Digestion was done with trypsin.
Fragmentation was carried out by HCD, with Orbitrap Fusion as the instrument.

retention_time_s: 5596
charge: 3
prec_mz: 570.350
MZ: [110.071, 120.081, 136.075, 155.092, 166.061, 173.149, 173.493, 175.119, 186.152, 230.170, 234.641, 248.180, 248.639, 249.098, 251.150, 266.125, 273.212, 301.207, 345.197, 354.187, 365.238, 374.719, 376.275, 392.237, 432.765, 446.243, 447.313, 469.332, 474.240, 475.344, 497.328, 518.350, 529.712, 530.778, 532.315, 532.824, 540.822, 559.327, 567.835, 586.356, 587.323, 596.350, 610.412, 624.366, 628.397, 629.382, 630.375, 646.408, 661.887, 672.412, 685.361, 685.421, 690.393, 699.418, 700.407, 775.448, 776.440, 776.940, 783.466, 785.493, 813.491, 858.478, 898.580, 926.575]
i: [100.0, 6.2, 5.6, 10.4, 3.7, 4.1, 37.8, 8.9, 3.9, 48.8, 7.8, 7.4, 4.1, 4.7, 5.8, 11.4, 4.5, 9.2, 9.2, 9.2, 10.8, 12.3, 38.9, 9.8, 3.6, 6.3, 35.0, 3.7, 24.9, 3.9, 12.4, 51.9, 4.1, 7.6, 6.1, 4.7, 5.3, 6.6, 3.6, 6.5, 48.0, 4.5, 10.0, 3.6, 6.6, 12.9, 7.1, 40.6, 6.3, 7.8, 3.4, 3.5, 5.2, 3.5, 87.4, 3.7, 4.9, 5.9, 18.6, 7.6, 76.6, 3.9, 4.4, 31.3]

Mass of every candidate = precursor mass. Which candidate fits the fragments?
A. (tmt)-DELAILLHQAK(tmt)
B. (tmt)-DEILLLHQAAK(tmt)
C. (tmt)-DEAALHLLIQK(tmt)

Option B.

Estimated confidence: 99%
Peak assignments:
110.07: Imm-H
700.41: b4
813.49: b5
518.35: y3
230.17: intact tag
587.32: b3
646.41: y4
376.28: y1
447.31: y2
926.58: b6
474.24: b2
783.47: y5
629.38: y4-NH3
266.13: int HQ
392.24: y5++
345.20: b1
672.41: a4
785.49: a5
628.40: y4-H2O
559.33: a3
446.24: a2
532.32: b7++
251.15: int LH
596.35: b8++
898.58: a6